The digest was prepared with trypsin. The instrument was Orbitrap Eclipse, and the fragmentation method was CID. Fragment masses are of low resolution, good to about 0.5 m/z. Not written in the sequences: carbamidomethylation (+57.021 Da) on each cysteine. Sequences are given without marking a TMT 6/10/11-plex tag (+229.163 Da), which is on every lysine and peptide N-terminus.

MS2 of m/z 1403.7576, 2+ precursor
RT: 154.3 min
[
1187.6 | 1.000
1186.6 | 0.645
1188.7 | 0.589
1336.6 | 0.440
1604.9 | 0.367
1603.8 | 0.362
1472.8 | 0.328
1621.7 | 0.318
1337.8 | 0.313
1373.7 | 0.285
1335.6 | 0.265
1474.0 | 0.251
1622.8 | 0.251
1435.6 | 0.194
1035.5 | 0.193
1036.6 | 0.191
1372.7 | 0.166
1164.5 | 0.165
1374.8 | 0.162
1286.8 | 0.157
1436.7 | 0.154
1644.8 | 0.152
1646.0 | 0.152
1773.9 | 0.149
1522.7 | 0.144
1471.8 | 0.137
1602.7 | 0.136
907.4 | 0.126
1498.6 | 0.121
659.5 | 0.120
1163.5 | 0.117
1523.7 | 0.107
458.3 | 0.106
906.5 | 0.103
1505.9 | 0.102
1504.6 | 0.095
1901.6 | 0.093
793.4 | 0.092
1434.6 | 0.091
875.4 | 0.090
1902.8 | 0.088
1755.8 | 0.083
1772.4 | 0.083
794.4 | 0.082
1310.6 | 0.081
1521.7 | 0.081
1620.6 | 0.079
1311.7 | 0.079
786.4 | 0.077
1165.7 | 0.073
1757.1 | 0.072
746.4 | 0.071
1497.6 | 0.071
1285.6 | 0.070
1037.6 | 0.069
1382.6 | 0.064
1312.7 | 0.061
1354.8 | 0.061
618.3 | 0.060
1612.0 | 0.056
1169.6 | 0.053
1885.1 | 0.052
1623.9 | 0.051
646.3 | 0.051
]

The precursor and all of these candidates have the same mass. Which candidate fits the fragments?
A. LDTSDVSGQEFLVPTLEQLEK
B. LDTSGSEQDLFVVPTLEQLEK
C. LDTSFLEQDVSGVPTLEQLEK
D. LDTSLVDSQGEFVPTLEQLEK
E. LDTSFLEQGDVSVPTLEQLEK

E, that is, LDTSFLEQGDVSVPTLEQLEK. The number of matched b and y ions is 9 for A, 10 for B, 14 for C, 11 for D and 19 for E.

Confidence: 0.99
What each peak is: b2 at 458.3; b4 at 646.3; y4 at 746.4; b5 at 793.4; y5 at 875.4; b6 at 906.5; b7 at 1035.5; b8 at 1163.5; y8-NH3 at 1169.6; y8 at 1186.6; y9 at 1285.6; b10 at 1335.6; y10-H2O at 1354.8; y10 at 1372.7; b11 at 1434.6; y11 at 1471.8; b12-NH3 at 1504.6; b12 at 1521.7; b13-H2O at 1602.7; b13-NH3 at 1603.8; b13-NH3 iso1 at 1604.9; b13 at 1620.6